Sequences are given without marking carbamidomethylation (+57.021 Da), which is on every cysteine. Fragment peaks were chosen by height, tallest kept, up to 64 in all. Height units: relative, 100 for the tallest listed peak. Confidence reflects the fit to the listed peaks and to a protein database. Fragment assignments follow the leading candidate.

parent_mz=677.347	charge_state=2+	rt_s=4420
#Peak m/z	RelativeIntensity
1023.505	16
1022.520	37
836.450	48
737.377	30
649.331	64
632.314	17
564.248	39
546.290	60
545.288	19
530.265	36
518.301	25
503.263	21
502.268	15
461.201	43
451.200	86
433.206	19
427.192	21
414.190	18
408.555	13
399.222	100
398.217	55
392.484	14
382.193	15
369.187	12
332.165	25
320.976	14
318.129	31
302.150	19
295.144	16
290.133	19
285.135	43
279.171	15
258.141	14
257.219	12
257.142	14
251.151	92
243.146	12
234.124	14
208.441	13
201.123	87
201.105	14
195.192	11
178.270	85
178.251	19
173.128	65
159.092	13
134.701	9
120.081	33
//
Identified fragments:
279.171	y2
737.377	y6
836.450	y7
1022.520	y8
201.123	b2
332.165	b3
503.263	y8-NH3++
173.128	a2
120.081	F immonium
159.092	W immonium
Putative peptide: SLMWVNKESFL
Confidence: 99%
Alternative assignments: n/a
Formula: C63H96N14O17S | Calculated mass: 1352.6799 Da | Share of listed intensity explained: 25% | Species: Mus musculus | Order taken from the database: S1-L2, N6-S9, F10-L11

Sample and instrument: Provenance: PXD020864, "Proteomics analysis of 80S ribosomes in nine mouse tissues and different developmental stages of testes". The sample under study is from Mus musculus. Sample conditions: material: brain; time: adult; extract: 80S ribosome (monosome) proteins. The digestion used trypsin. Note that the data were acquired on Orbitrap Fusion Lumos with HCD fragmentation.